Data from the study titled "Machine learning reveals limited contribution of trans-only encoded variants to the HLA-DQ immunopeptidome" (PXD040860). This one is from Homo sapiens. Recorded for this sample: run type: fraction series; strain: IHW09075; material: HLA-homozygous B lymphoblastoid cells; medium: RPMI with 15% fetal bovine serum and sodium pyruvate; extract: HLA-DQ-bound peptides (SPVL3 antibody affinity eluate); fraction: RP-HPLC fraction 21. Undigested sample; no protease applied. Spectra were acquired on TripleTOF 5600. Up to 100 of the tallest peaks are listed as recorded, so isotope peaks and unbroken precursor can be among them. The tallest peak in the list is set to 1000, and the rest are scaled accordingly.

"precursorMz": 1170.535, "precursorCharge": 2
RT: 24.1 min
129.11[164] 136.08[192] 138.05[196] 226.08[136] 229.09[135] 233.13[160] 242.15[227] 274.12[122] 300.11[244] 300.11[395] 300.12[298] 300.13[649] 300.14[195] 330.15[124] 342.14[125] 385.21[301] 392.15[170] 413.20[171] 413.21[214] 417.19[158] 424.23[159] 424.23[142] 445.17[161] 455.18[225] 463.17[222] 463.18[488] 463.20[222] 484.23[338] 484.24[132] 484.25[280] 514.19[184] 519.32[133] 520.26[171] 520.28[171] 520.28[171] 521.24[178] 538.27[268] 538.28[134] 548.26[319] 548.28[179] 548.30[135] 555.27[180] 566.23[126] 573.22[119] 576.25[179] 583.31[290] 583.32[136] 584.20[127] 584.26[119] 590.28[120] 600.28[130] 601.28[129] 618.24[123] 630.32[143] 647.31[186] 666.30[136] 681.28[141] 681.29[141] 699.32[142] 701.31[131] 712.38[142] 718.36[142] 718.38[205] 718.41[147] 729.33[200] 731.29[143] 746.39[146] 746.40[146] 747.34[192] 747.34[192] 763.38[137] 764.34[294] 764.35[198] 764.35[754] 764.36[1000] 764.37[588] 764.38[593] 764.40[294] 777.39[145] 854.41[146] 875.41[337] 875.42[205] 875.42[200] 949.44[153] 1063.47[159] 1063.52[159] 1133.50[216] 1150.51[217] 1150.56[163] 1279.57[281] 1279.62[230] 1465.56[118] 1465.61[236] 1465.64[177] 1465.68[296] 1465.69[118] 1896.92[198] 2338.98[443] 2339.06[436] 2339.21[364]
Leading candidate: YPSDIAVEWESNGQPENNYK
Reliability: high
Chemical formula: C103H146N26O37
Backbone bonds with an ion: 12 of 19
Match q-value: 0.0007
Measured neutral mass: 2339.055 Da
Order taken from the database: Y1-D4, G13-Q14, P15-E16, N18-K20
Peak assignments: 424.23 [y3]; 538.27 [y4]; 764.36 [y6]; 949.44 [y8]; 1063.47 [y9]; 1150.51 [y10]; 1279.57 [y11]; 1465.64 [y12]; 463.18 [b4]; 576.25 [b5]; 647.31 [b6]; 746.39 [b7]; 875.42 [b8]; 520.26 [y4-18]; 521.24 [y4-17]; 747.34 [y6-17]; 875.41 [y7-17]; 1133.50 [y10-17]; 330.15 [b3-18]; 445.17 [b4-18]; 233.13 [a2]; 718.38 [a7]; 300.12 [PSD internal]; 300.13 [NGQ internal]; 392.15 [NNY internal]; 413.21 [PSDI internal]; 484.24 [PSDIA internal]; 583.31 [PSDIAV internal]; 136.08 [imm(Y)]